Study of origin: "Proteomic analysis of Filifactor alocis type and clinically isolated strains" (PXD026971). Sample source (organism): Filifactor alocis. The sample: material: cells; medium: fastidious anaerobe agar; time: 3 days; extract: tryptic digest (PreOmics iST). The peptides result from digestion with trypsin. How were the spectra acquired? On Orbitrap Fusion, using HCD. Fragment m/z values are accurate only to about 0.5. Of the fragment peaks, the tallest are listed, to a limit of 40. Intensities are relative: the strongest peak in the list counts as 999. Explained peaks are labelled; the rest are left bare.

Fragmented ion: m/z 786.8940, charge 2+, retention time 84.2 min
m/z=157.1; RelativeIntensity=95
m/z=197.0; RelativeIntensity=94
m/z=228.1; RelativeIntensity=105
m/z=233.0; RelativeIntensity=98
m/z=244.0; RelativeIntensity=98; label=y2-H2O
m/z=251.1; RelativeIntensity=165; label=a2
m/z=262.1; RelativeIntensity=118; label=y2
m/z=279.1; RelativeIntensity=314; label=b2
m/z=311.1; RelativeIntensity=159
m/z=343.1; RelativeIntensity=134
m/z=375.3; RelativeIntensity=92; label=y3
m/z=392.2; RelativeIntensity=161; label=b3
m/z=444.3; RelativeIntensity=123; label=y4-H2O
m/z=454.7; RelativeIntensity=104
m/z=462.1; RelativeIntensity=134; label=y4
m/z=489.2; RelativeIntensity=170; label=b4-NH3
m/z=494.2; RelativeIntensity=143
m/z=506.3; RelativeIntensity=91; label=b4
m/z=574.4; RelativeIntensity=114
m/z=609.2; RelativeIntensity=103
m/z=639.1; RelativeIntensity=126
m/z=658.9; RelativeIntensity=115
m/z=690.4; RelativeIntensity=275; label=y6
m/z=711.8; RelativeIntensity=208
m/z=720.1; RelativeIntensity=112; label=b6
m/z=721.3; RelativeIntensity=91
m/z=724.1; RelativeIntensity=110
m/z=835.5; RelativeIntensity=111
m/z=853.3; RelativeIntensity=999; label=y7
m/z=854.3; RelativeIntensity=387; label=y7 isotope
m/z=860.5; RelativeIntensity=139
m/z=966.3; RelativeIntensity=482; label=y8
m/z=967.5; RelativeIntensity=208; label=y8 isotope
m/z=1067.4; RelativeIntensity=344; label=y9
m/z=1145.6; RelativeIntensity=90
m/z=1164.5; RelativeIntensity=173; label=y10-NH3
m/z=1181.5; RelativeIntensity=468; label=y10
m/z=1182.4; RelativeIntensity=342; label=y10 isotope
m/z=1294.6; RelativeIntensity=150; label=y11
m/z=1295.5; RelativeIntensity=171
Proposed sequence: YDINTIYLDSLDK [very high, 99%]
Explained intensity: 70%; Backbone bonds with an ion: 9 of 12; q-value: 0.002; Protein match: Uncharacterized protein (HMPREF0389_00486, D6GSC9); Taxon: Filifactor alocis; Measured neutral mass: 1571.773 Da; Order not shown by the fragments: Y1-D2, L8-D9, D12-K13